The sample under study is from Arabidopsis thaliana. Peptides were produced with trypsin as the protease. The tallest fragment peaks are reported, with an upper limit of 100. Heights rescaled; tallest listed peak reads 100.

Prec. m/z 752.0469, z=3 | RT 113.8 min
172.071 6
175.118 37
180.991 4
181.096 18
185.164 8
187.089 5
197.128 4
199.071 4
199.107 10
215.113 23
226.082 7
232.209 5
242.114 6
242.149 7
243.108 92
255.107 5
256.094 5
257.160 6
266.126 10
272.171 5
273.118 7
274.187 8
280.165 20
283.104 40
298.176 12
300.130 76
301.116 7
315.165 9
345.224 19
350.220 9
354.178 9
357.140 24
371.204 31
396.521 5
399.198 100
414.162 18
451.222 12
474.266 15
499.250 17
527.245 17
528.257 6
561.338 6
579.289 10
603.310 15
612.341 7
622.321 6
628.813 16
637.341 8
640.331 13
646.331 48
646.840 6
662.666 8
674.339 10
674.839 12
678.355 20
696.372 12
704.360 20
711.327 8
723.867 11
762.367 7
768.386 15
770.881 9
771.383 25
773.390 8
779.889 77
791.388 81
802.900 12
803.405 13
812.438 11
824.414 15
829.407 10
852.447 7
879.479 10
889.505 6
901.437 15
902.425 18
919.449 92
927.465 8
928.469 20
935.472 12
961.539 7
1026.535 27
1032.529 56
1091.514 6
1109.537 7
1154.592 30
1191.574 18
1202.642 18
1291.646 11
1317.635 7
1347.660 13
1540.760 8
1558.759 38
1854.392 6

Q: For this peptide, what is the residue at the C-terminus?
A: It is arginine (R).

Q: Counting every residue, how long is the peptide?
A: The peptide has 22 residues.

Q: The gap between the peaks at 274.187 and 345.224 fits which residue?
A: Spacing 71.037 -> alanine (A), residue mass 71.037.

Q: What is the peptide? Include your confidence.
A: [Carbamidomethyl]-NAGVPTVPGSDGLLQSTEEAVR (0.90)

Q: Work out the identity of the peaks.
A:
399.198 b4
243.108 b2
919.449 y8
791.388 y7
779.889 y15^2
300.130 b3
1032.529 y9
283.104 b3-NH3
1558.759 y15
175.118 y1
371.204 a4
771.383 y15-NH3^2
357.140 internal PGSD
215.113 a2
280.165 internal VPT-H2O
678.355 b7-H2O
704.360 y6
928.469 y18^2
345.224 y3
414.162 internal PGSDG
181.096 internal PT-H2O
902.425 y8-NH3
1202.642 y11
527.245 internal PGSDGL
474.266 y4
901.437 y8-H2O
603.310 y5
451.222 y8-H2O^2
298.176 internal VPT
696.372 b7
579.289 b6-H2O
199.107 internal PT
770.881 y15-H2O^2
274.187 y2
1540.760 y15-H2O
242.149 internal LQ
226.082 b2-NH3
1091.514 b12-H2O
172.071 b1
257.160 y2-NH3
242.114 internal PGS
197.128 internal VP